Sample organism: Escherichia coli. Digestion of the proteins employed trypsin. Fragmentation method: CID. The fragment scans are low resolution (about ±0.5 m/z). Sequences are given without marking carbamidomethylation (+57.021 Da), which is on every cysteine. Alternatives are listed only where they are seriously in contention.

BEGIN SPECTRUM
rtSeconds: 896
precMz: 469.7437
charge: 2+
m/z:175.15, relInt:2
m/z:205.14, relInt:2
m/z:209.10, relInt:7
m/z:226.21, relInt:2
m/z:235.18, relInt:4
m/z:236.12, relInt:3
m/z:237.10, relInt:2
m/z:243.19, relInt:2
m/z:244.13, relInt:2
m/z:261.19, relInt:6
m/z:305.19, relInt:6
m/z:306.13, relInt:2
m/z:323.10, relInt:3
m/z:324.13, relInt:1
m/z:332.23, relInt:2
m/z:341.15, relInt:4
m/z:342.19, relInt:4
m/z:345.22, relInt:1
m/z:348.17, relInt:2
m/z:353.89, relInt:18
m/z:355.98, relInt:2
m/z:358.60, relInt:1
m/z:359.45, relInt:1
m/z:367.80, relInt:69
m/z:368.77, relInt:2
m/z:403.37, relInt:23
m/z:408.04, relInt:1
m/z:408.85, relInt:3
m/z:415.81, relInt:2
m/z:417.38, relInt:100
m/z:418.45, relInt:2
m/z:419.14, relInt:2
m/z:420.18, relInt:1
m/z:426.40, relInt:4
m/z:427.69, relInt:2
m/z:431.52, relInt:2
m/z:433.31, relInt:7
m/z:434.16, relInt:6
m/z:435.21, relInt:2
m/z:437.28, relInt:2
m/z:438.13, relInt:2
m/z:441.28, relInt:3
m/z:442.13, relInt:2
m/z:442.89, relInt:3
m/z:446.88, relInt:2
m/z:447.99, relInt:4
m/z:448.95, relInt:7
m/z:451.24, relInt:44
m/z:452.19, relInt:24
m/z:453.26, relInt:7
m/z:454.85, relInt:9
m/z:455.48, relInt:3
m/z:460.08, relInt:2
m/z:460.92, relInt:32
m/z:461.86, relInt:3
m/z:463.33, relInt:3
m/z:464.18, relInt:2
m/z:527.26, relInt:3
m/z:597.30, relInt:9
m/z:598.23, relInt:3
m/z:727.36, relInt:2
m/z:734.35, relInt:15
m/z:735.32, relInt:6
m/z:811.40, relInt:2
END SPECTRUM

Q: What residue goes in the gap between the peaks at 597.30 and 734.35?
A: Spacing 137.05 -> histidine (H), residue mass 137.06.

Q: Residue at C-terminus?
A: Serine, S.

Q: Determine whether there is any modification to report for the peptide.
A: Nope.

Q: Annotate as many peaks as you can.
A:
205.14  y2
341.15  b3
597.30  b5
734.35  b6
367.80  b6^2+
417.38  b7^2+
323.10  b3-18
451.24  b4-18
441.28  a4
460.92  parent-18^2+
735.32  b6 M+1

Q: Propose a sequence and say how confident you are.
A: RSPQQHVS (confidence 95%)

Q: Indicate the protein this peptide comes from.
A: Phosphatidylglycerol--prolipoprotein diacylglyceryl transferase (lgt, P60956), residues 284 to 291.